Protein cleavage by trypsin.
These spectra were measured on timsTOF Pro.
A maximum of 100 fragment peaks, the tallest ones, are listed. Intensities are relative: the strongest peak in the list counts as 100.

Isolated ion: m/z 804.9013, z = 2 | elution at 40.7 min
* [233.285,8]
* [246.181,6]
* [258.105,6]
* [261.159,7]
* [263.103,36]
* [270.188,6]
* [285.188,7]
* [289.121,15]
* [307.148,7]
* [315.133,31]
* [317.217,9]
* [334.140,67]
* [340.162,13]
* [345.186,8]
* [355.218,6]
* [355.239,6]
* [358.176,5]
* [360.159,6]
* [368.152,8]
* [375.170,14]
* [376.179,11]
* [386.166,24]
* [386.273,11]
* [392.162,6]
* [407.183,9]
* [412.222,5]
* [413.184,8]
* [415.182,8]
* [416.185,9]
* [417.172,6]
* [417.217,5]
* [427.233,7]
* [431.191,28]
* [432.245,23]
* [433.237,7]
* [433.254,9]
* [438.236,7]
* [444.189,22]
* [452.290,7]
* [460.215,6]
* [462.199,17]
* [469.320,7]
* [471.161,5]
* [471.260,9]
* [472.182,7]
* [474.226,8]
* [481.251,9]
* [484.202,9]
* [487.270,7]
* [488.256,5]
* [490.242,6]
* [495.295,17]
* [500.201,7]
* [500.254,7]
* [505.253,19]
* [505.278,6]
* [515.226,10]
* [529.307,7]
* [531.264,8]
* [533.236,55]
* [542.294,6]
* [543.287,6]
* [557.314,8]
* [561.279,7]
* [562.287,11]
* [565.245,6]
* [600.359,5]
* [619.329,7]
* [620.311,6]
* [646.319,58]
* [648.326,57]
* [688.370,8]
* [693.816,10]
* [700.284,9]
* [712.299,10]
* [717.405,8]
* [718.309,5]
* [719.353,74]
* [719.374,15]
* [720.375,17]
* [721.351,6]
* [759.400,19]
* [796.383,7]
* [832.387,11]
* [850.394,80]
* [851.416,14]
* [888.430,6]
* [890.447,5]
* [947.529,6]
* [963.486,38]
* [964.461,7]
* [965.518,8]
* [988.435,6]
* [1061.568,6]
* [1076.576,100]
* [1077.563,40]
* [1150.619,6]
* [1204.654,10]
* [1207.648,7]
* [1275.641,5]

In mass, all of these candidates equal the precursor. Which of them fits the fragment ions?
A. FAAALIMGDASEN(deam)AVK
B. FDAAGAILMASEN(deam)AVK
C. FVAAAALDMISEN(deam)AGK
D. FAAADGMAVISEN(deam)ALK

Result: B, FDAAGAILMASEN(deam)AVK.

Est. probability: 0.98
Fragment matches: 246.18 -> y2+; 263.10 -> b2+; 315.13 -> internal-DAAG; 317.22 -> y3+; 334.14 -> b3+; 415.18 -> internal-EN(deam)AV; 432.25 -> y4+; 444.19 -> b5-H2O+; 462.20 -> b5+; 515.23 -> b6-H2O+; 533.24 -> b6+; 543.29 -> y5-H2O+; 561.28 -> y5+; 646.32 -> b7+; 648.33 -> y6+; 719.35 -> y7+; 759.40 -> b8+; 796.38 -> precursor-NH3++; 832.39 -> y8-H2O+; 850.39 -> y8+; 890.45 -> b9+; 963.49 -> y9+; 1076.58 -> y10+; 1275.64 -> y13+